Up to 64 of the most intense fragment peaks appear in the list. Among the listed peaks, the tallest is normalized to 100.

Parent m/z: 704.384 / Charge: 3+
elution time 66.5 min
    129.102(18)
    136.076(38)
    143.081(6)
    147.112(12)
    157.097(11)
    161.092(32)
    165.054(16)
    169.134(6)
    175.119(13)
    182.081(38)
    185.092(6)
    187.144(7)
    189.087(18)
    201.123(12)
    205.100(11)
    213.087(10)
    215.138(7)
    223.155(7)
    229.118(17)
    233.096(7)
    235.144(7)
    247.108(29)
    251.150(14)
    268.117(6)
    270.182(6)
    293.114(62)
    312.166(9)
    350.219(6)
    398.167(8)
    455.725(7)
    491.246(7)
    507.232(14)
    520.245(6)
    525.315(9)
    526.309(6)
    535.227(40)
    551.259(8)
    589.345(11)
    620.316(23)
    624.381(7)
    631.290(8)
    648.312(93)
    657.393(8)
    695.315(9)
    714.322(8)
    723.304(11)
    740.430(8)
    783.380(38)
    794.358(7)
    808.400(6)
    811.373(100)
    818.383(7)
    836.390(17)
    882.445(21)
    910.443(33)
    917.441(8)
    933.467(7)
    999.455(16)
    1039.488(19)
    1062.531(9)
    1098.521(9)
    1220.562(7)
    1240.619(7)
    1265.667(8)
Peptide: KVQSTITLDGDDTLVHIQK
Conf.: 90%
Chemical formula: C91H155N25O32
Intensity explained: 7%
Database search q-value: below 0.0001
Neutral mass: 2110.130 Da
Fragment annotation: 129.102 y1-18 | 147.112 y1 | 525.315 y4 | 624.381 y5 | 657.393 b6 | 740.430 b7-18 | 1240.619 y11

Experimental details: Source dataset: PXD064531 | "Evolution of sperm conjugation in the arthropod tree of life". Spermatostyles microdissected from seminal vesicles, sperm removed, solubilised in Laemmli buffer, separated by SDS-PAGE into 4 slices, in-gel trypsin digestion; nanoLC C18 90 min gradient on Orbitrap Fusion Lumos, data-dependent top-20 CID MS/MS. The sample: organism: Cuerna striata; material: spermatostyles (pooled from several males); extract: SDS-PAGE gel slice, in-gel tryptic digest; fraction: gel slice 2. enzyme=trypsin. Instrument for these spectra: Orbitrap Fusion Lumos.